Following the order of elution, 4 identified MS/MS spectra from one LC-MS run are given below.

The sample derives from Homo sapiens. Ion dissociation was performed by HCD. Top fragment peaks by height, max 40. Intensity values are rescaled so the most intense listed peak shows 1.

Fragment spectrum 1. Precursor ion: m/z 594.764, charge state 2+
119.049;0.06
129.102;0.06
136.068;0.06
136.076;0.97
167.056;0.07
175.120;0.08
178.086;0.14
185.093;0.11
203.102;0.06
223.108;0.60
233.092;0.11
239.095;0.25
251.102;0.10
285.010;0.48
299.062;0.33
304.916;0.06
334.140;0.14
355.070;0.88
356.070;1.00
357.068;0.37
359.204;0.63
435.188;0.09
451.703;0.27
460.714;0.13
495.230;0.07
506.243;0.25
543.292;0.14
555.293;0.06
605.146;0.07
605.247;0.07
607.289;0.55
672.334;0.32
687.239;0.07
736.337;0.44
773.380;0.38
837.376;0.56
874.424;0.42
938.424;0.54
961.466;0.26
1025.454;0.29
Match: YSTTETM[Oxidation]PSR
Conf.: 99%
Could also be: -
Modified residues: oxidation on M7; Formula: C48H77N13O20S; Bonds covered: 8 of 9; Source protein: Substance-P receptor (TACR1, P25103); Organism: Homo sapiens; Neutral mass: 1187.513 Da
What each peak is:
119.049;0.06 [unknown]
129.102;0.06 [unknown]
136.068;0.06 [unknown]
136.076;0.97 [imm Y]
167.056;0.07 [unknown]
175.120;0.08 [y1]
178.086;0.14 [unknown]
185.093;0.11 [int. PS]
203.102;0.06 [int. TT]
223.108;0.60 [a2]
233.092;0.11 [b2-H2O]
239.095;0.25 [unknown]
251.102;0.10 [b2]
285.010;0.48 [unknown]
299.062;0.33 [unknown]
304.916;0.06 [unknown]
334.140;0.14 [b3-H2O]
355.070;0.88 [unknown]
356.070;1.00 [unknown]
357.068;0.37 [unknown]
359.204;0.63 [y3]
435.188;0.09 [b4-H2O]
451.703;0.27 [unknown]
460.714;0.13 [y8-H2O++]
495.230;0.07 [unknown]
506.243;0.25 [y4]
543.292;0.14 [y5-CH4SO]
555.293;0.06 [unknown]
605.146;0.07 [unknown]
605.247;0.07 [unknown]
607.289;0.55 [y5]
672.334;0.32 [y6-CH4SO]
687.239;0.07 [unknown]
736.337;0.44 [y6]
773.380;0.38 [y7-CH4SO]
837.376;0.56 [y7]
874.424;0.42 [y8-CH4SO]
938.424;0.54 [y8]
961.466;0.26 [y9-CH4SO]
1025.454;0.29 [y9]

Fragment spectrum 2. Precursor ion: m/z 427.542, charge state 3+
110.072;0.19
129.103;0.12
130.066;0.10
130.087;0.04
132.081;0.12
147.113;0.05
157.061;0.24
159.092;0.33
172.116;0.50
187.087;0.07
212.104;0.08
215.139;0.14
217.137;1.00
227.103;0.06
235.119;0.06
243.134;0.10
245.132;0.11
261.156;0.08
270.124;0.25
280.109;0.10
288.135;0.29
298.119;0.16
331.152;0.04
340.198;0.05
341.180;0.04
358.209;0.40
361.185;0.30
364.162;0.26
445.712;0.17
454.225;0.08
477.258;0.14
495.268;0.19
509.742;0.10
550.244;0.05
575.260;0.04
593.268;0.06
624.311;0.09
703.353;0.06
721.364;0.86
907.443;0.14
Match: MIEWPEHPNK
Conf.: 99%
Could also be: -
Modified residues: none; Formula: C58H85N15O16S; Bonds covered: 8 of 9; Source protein: Substance-P receptor (TACR1, P25103); Organism: Homo sapiens; Neutral mass: 1279.604 Da
What each peak is:
110.072;0.19 [imm H]
129.103;0.12 [y1-H2O]
130.066;0.10 [unknown]
130.087;0.04 [y1-NH3]
132.081;0.12 [unknown]
147.113;0.05 [y1]
157.061;0.24 [unknown]
159.092;0.33 [imm W]
172.116;0.50 [unknown]
187.087;0.07 [unknown]
212.104;0.08 [int. PN]
215.139;0.14 [int. IE-CO]
217.137;1.00 [a2]
227.103;0.06 [int. PE]
235.119;0.06 [int. HP]
243.134;0.10 [int. IE]
245.132;0.11 [b2]
261.156;0.08 [y2]
270.124;0.25 [unknown]
280.109;0.10 [unknown]
288.135;0.29 [unknown]
298.119;0.16 [unknown]
331.152;0.04 [unknown]
340.198;0.05 [y3-H2O]
341.180;0.04 [y3-NH3]
358.209;0.40 [y3]
361.185;0.30 [y6++]
364.162;0.26 [int. PEH]
445.712;0.17 [y7-NH3++]
454.225;0.08 [y7++]
477.258;0.14 [y4-H2O]
495.268;0.19 [y4]
509.742;0.10 [y8-H2O++]
550.244;0.05 [int. WPEH]
575.260;0.04 [int. PEHPN]
593.268;0.06 [unknown]
624.311;0.09 [y5]
703.353;0.06 [y6-H2O]
721.364;0.86 [y6]
907.443;0.14 [y7]

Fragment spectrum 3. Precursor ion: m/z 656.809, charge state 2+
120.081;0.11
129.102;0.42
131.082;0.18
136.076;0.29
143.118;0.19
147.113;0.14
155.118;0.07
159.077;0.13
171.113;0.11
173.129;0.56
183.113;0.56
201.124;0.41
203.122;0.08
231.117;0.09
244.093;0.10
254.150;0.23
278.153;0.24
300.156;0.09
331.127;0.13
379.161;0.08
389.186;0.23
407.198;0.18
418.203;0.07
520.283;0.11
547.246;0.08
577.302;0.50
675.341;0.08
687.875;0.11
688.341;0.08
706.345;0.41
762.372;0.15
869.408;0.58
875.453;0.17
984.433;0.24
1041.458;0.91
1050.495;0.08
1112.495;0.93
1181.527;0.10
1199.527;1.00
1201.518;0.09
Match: ISAGDYEGLEMK
Conf.: 99%
Could also be: -
Modified residues: none; Formula: C56H89N13O21S; Bonds covered: 11 of 11; Source protein: Substance-P receptor (TACR1, P25103); Organism: Homo sapiens; Neutral mass: 1311.603 Da
What each peak is:
120.081;0.11 [unknown]
129.102;0.42 [y1-H2O]
131.082;0.18 [int. SA-CO]
136.076;0.29 [imm Y]
143.118;0.19 [int. GL-CO]
147.113;0.14 [y1]
155.118;0.07 [unknown]
159.077;0.13 [int. SA]
171.113;0.11 [int. GL]
173.129;0.56 [a2]
183.113;0.56 [b2-H2O]
201.124;0.41 [b2]
203.122;0.08 [unknown]
231.117;0.09 [unknown]
244.093;0.10 [int. AGD]
254.150;0.23 [b3-H2O]
278.153;0.24 [y2]
300.156;0.09 [int. EGL]
331.127;0.13 [int. SAGD]
379.161;0.08 [unknown]
389.186;0.23 [y3-H2O]
407.198;0.18 [y3]
418.203;0.07 [unknown]
520.283;0.11 [y4]
547.246;0.08 [unknown]
577.302;0.50 [y5]
675.341;0.08 [unknown]
687.875;0.11 [unknown]
688.341;0.08 [y6-H2O]
706.345;0.41 [y6]
762.372;0.15 [unknown]
869.408;0.58 [y7]
875.453;0.17 [unknown]
984.433;0.24 [y8]
1041.458;0.91 [y9]
1050.495;0.08 [unknown]
1112.495;0.93 [y10]
1181.527;0.10 [y11-H2O]
1199.527;1.00 [y11]
1201.518;0.09 [unknown]

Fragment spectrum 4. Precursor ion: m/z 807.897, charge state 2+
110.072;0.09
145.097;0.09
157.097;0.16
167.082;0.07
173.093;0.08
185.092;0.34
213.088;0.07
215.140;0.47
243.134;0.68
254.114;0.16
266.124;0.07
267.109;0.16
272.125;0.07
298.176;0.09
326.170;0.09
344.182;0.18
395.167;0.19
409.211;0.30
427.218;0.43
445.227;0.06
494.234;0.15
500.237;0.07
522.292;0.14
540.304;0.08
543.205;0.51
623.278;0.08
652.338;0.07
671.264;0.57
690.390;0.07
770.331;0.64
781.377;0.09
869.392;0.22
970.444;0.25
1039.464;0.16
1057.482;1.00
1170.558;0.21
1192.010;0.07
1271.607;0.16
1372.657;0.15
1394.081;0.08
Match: LETTISTVVGAHEEE
Conf.: 99%
Could also be: -
Modified residues: none; Formula: C68H111N17O28; Bonds covered: 9 of 14; Source protein: Substance-P receptor (TACR1, P25103); Organism: Homo sapiens; Neutral mass: 1613.779 Da
What each peak is:
110.072;0.09 [imm H]
145.097;0.09 [unknown]
157.097;0.16 [int. VG]
167.082;0.07 [unknown]
173.093;0.08 [unknown]
185.092;0.34 [unknown]
213.088;0.07 [unknown]
215.140;0.47 [a2]
243.134;0.68 [b2]
254.114;0.16 [unknown]
266.124;0.07 [int. GAH]
267.109;0.16 [int. HE]
272.125;0.07 [unknown]
298.176;0.09 [unknown]
326.170;0.09 [b3-H2O]
344.182;0.18 [b3]
395.167;0.19 [int. GAHE]
409.211;0.30 [unknown]
427.218;0.43 [b4-H2O]
445.227;0.06 [b4]
494.234;0.15 [unknown]
500.237;0.07 [unknown]
522.292;0.14 [unknown]
540.304;0.08 [b5-H2O]
543.205;0.51 [y4]
623.278;0.08 [unknown]
652.338;0.07 [unknown]
671.264;0.57 [y6]
690.390;0.07 [unknown]
770.331;0.64 [y7]
781.377;0.09 [unknown]
869.392;0.22 [y8]
970.444;0.25 [y9]
1039.464;0.16 [y10-H2O]
1057.482;1.00 [y10]
1170.558;0.21 [y11]
1192.010;0.07 [unknown]
1271.607;0.16 [y12]
1372.657;0.15 [y13]
1394.081;0.08 [unknown]